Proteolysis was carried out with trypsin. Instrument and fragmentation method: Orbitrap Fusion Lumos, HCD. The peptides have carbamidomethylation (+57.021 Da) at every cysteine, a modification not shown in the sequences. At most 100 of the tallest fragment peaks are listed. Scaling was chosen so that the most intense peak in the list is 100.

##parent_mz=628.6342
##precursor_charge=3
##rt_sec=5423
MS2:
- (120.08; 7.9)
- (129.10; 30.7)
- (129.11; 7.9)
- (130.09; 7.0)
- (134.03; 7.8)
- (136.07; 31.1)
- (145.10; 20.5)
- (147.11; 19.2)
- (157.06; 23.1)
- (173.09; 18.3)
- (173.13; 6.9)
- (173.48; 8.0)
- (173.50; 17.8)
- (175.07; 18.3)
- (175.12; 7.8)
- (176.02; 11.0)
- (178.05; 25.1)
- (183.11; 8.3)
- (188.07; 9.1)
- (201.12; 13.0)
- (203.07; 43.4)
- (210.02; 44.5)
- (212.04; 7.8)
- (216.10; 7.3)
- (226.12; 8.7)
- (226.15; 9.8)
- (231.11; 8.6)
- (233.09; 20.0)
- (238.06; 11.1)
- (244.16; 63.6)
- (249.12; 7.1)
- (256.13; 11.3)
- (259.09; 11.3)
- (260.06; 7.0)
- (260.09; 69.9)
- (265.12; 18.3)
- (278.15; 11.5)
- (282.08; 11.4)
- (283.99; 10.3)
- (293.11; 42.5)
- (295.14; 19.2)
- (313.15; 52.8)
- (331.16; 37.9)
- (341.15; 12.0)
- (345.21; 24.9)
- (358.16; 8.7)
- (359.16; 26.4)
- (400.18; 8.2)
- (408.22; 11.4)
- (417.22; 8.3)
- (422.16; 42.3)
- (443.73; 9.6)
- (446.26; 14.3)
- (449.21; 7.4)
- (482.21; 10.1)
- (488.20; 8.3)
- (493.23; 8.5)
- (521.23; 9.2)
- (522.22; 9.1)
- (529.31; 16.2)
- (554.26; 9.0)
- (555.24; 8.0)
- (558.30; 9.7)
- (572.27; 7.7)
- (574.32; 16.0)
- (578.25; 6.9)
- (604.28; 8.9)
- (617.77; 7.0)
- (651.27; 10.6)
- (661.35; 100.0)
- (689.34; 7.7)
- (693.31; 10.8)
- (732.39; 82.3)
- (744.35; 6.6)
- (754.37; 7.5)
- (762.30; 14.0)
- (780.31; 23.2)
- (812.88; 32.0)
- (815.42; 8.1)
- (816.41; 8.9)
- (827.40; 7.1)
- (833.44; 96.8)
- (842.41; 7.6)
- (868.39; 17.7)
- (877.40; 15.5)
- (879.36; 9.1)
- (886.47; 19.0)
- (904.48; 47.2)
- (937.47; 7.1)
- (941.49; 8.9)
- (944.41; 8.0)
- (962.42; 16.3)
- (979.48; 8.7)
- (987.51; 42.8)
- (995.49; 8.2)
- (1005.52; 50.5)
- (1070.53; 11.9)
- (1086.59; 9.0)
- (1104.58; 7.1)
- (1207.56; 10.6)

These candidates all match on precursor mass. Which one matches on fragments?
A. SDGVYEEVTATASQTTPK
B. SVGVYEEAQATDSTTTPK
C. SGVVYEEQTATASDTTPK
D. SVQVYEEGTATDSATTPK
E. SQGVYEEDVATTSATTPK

A fits best.

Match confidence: almost certain
Labelled peaks: y1-H2O at 129.10, y1-NH3 at 130.09, imm Y at 136.07, internal-TA-CO at 145.10, y1 at 147.11, internal-TA at 173.09, internal-VT-CO at 173.13, a2 at 175.07, internal-VT-H2O at 183.11, internal-VT at 201.12, b2 at 203.07, internal-SQ at 216.10, y2-H2O at 226.15, y2 at 244.16, internal-EE at 259.09, b3 at 260.09, internal-YE-CO at 265.12, internal-YE at 293.11, a4 at 331.16, b4-H2O at 341.15, y3 at 345.21, internal-EEV at 358.16, b4 at 359.16, y8-H2O++ at 408.22, y8++ at 417.22, internal-YEE at 422.16, y9-H2O++ at 443.73, y4 at 446.26, internal-GVYE at 449.21, internal-VYEE at 521.23, b5 at 522.22, y5 at 574.32, b6 at 651.27, y6 at 661.35, y7 at 732.39, y14-H2O++ at 754.37, b7-H2O at 762.30, b7 at 780.31, y8-H2O at 815.42, y8-NH3 at 816.41, y8 at 833.44, b8 at 879.36, y9-H2O at 886.47, y9 at 904.48, b9-H2O at 962.42, y10-H2O at 987.51, y10 at 1005.52, y11-H2O at 1086.59, y11 at 1104.58